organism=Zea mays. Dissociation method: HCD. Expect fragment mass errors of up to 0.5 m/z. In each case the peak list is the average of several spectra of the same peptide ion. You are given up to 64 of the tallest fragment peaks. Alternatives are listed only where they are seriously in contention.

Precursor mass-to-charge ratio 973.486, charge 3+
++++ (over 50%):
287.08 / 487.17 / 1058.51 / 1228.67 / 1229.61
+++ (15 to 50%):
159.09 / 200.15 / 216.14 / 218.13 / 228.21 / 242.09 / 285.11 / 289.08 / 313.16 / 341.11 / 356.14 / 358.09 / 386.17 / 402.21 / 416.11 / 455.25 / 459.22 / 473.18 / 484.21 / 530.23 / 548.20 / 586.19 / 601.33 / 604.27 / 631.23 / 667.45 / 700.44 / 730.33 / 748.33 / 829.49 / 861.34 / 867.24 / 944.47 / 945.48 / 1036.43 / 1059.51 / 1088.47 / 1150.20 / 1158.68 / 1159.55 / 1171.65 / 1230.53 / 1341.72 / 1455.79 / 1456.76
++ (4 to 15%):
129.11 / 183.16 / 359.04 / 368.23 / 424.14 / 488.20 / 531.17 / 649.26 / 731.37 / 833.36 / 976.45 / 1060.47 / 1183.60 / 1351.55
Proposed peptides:
  SGAAVSMPGMM[Oxidation]DTVLNLGLNDQVAAGLAAK 0.50
  SGAAVSMPGM[Oxidation]MDTVLNLGLNDQVAAGLAAK 0.45
The peaks do not settle the modification site.
From protein: Pyruvate, phosphate dikinase 2 (PPDK2, Q42368) | Location: 105-134 | Taxon: Zea mays
What each peak is under the best match:
y1-H2O	129.11
y2-H2O	200.15
b3	216.14
y2	218.13
b4	287.08
y3	289.08
b5-H2O	368.23
b5	386.17
y4	402.21
b6-H2O	455.25
y5	459.22
b6	473.18
y6	530.23
y6 iso1	531.17
b7-H2O	586.19
y7	601.33
b7	604.27
y8	700.44
a9	730.33
a10	861.34
b11	1036.43
b14	1351.55